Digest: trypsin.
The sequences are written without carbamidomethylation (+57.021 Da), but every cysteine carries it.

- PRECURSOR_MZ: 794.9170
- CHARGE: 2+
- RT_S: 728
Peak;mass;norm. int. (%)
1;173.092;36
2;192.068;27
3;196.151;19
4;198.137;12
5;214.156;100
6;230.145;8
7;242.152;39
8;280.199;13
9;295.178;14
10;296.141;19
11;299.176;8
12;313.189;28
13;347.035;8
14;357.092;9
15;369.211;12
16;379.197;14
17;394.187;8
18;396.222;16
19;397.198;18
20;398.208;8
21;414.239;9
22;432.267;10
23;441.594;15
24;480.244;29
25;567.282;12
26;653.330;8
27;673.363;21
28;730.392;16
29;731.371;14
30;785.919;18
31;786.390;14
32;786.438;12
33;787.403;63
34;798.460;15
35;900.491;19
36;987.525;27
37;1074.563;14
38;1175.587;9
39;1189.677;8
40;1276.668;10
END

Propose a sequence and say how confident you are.
QLATTSSLGGPGSGSLR
Certainty: firm

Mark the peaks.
[(432.267, "y4"), (673.363, "y7"), (730.392, "y8"), (787.403, "y9"), (900.491, "y10"), (987.525, "y11"), (1074.563, "y12"), (1175.587, "y13"), (1276.668, "y14"), (242.152, "b2"), (313.189, "b3"), (414.239, "b4"), (295.178, "b3-H2O"), (396.222, "b4-H2O"), (214.156, "a2"), (785.919, "precursor-H2O++"), (786.390, "precursor-NH3++"), (173.092, "int(AT)")]